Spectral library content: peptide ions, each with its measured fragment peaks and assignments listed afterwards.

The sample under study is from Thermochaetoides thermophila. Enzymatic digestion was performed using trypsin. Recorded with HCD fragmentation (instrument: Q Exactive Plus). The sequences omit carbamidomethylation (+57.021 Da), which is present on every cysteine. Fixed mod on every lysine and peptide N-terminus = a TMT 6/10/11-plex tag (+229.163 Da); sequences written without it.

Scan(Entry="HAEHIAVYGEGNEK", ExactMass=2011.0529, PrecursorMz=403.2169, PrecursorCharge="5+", mzs=[102.055, 110.071, 136.075, 149.552, 149.560, 157.125, 169.060, 187.071, 198.644, 230.170, 244.156, 248.180, 313.243, 338.689, 343.664, 352.686, 376.275, 395.231, 409.228, 419.203, 438.265, 444.747, 462.245, 475.343, 480.284, 487.306, 494.281, 505.317, 517.201, 534.230, 538.318, 567.308, 576.391, 584.323, 586.375, 631.283, 676.373, 704.368, 714.319, 732.328], intensities=[7.4, 20.0, 36.4, 4.2, 5.4, 7.9, 4.5, 5.0, 4.4, 36.2, 3.9, 8.9, 6.2, 28.9, 4.2, 70.5, 100.0, 15.2, 35.9, 10.7, 3.9, 73.9, 5.0, 32.7, 5.9, 8.5, 19.0, 15.2, 3.9, 55.1, 9.8, 22.3, 6.6, 4.0, 3.9, 5.5, 3.9, 24.7, 8.5, 4.3], ann=["imm. E", "imm. H", "imm. Y", "", "", "", "int GE-H2O", "int GE", "", "tag ion", "y2-H2O^2", "", "", "", "", "b4^2", "y1", "", "b5^2", "", "b2", "b6^2", "", "", "", "y2-H2O", "b7^2", "y2", "", "", "", "b3", "", "", "", "", "a4", "b4", "", ""])
Confidence: 0.99

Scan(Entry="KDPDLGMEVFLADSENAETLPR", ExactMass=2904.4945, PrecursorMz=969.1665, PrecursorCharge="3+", mzs=[110.071, 120.080, 136.075, 138.054, 173.464, 173.473, 175.118, 230.169, 248.180, 272.171, 345.224, 351.730, 376.274, 457.770, 542.823, 594.344, 608.339, 658.865, 672.864, 686.381, 702.455, 709.402, 722.398, 772.364, 781.938, 795.933, 800.423, 852.473, 881.801, 887.992, 937.993, 958.513, 960.548, 1016.498, 1131.517, 1202.560, 1204.579, 1315.643, 1344.716, 1462.718], intensities=[11.3, 17.1, 11.8, 8.9, 62.1, 20.1, 12.2, 40.1, 36.2, 9.3, 8.2, 45.6, 20.3, 38.0, 16.5, 9.2, 18.4, 17.4, 100.0, 9.0, 14.1, 9.1, 87.6, 9.7, 9.5, 51.7, 12.7, 13.4, 9.9, 9.9, 14.5, 8.3, 12.1, 33.7, 31.5, 55.4, 10.7, 24.4, 8.0, 21.1], ann=["", "imm. F", "", "", "", "", "y1", "tag ion", "", "y2", "", "b2^2", "", "b4^2", "b6^2", "", "b7^2", "", "b8^2", "y6", "b2", "", "b9^2", "", "", "b10^2", "y7", "b11^2", "", "b12^2", "", "", "", "y9", "y10", "y11", "", "y12", "b8", "y13"])
Confidence: 0.99